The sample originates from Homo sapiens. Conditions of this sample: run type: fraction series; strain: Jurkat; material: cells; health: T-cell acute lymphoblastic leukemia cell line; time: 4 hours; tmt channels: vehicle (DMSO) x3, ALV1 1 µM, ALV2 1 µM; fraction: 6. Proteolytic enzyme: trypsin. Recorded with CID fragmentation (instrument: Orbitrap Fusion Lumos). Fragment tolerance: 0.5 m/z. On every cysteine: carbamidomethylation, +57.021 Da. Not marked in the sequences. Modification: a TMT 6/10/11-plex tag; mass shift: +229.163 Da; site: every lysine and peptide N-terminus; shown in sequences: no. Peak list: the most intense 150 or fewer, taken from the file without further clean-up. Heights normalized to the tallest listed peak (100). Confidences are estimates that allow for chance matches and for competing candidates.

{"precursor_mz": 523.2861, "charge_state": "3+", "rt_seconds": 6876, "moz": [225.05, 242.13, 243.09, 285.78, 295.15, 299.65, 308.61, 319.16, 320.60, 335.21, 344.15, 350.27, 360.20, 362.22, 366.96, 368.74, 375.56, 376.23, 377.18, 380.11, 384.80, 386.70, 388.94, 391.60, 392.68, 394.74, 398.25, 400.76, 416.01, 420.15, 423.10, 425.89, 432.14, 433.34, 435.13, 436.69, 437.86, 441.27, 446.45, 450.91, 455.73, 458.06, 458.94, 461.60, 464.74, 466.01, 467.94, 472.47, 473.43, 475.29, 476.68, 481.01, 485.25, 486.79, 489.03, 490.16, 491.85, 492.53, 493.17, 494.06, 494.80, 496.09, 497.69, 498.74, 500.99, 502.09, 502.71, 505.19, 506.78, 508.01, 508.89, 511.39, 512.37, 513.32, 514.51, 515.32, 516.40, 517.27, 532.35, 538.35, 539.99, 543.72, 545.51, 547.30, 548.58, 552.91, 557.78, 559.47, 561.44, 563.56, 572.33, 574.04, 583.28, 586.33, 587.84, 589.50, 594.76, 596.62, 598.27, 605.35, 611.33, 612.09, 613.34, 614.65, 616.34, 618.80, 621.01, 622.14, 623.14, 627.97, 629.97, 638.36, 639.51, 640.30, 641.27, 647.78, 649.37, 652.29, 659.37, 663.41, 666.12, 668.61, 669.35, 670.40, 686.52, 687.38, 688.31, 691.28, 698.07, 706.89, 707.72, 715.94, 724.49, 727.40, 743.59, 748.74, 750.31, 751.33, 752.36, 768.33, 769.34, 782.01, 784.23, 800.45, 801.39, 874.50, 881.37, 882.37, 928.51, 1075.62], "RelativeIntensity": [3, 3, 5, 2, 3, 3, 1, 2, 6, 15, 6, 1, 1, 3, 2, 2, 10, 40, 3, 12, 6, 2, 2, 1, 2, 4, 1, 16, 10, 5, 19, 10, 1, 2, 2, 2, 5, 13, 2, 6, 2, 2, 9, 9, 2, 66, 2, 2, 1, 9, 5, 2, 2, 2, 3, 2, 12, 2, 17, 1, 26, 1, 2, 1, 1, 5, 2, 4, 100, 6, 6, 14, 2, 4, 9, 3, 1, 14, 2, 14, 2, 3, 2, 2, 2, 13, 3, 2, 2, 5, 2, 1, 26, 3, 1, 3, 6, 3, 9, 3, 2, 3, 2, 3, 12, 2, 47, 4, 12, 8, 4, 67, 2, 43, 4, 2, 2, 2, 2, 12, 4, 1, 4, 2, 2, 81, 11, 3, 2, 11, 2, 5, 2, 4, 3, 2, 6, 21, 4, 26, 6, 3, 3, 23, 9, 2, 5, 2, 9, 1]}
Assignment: DIGTAIQFLHSH
Reliability: secure
Calculated monoisotopic mass: 1566.8357 Da | Precursor error: +0.5 ppm | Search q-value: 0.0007 | Source protein: MAP kinase-activated protein kinase 3 (MAPKAPK3, Q16644) | Protein positions: 149-160 | Protein's organism: Homo sapiens | Observed mass: 1566.836 Da | Termini: one end was not made by the enzyme | Order not fixed by the main ion series: D1-T4
Peaks accounted for:
y2	243.09
y3	380.11
y4	493.17
y5	640.30
y6	768.33
y6(2+)	384.80
y7	881.37
y7(2+)	441.27
b4	616.34
b5	687.38
b6	800.45
b6(2+)	400.76
b7	928.51
b8(2+)	538.35
b10(2+)	663.41
b11(2+)	706.89
y2-18	225.05
y4-18	475.29
y6-17	751.33
b4-18	598.27
b5-18	669.35
parent-18(3+)	517.27
y4 13C	494.06
y5 13C	641.27
b5-18 13C	670.40
b5 13C	688.31
y6-17 13C	752.36
y6 13C	769.34
b6 13C	801.39
y7 13C	882.37